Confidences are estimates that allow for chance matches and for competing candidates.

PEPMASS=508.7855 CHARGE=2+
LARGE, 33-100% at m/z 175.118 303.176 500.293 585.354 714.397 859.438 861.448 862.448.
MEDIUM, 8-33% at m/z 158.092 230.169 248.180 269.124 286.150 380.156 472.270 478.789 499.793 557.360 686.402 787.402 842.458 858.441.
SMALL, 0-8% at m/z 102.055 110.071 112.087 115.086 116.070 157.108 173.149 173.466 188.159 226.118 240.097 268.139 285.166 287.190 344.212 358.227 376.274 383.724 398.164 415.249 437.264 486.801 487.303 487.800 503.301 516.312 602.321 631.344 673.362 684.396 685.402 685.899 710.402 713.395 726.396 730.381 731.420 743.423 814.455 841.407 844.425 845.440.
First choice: (tmt)-GGAGLEQR (confidence 0.99)
Chemical formula: C39[13C]4H74N13[15N]O14; Calculated mass: 1015.5613 Da; Precursor mass error: -4.8 ppm; Intensity explained: 53%; Bond coverage: 7 of 7; Protein's organism: Chaetomium thermophilum; Observed mass: 1015.556 Da
Ions assigned:
102.055 → immonium E
112.087 → immonium R-NH3
157.108 → y1-H2O
158.092 → y1-NH3
175.118 → y1
230.169 → intact tag
285.166 → y2-H2O
286.150 → y2-NH3
287.190 → b1
303.176 → y2
344.212 → b2
415.249 → b3
472.270 → b4
557.360 → a5
585.354 → b5
602.321 → y5
673.362 → y6
686.402 → a6
714.397 → b6
730.381 → y7
814.455 → a7
842.458 → b7

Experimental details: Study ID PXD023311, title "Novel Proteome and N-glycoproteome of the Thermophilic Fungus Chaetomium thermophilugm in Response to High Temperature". Biological source: Thermochaetoides thermophila. Sample conditions: strain: CGMCC 3.17990; material: mycelium; medium: CCM medium; time: 3 days growth; temperature: 30, 50 and 55 °C mixed in one TMT set; fraction: 10. Proteins were proteolysed with trypsin. Which instrument and fragmentation? Q Exactive Plus and HCD.